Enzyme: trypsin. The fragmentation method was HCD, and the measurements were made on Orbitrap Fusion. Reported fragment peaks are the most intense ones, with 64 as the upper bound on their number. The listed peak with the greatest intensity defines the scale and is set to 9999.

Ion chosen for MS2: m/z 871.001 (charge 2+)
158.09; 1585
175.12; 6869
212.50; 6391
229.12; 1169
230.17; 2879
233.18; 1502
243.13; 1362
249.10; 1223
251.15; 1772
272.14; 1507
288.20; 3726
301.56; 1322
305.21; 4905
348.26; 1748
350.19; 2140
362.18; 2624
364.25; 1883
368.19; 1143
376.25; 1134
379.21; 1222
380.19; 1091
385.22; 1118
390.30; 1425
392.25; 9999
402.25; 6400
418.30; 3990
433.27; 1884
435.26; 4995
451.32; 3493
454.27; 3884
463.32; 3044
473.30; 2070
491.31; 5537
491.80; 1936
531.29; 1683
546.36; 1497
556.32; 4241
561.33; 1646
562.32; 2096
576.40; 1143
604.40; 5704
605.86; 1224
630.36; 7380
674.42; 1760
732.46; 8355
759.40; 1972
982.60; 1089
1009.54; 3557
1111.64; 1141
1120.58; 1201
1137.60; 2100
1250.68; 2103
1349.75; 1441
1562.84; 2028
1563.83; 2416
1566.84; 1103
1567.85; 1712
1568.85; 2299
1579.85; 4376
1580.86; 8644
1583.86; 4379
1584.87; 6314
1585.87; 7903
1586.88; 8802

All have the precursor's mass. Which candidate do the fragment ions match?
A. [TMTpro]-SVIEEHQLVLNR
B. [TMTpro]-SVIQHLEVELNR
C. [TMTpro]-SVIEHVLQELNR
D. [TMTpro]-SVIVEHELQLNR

Best fit: B
Matches (b and y ions) = 8 for A, 18 for B, 10 for C and 8 for D.

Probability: 99%
Annotation: y1 175.12; y3 402.25; y4 531.29; y5 630.36; y6 759.40; y8 1009.54; y9 1137.60; y10 1250.68; y11 1349.75; b1 392.25; b2 491.31; b3 604.40; b4 732.46; b6 982.60; b6++ 491.80; b7 1111.64; b7++ 556.32; b8++ 605.86; y1-NH3 158.09; y2-NH3 272.14; y3-NH3 385.22; y9-NH3 1120.58; b2-H2O 473.30; a1 364.25; a2 463.32; a3 576.40; internal EV 229.12; internal LE 243.13; internal HL 251.15; internal HLE-H2O 362.18; internal IQH 379.21; internal HLE 380.19; whole tag 305.21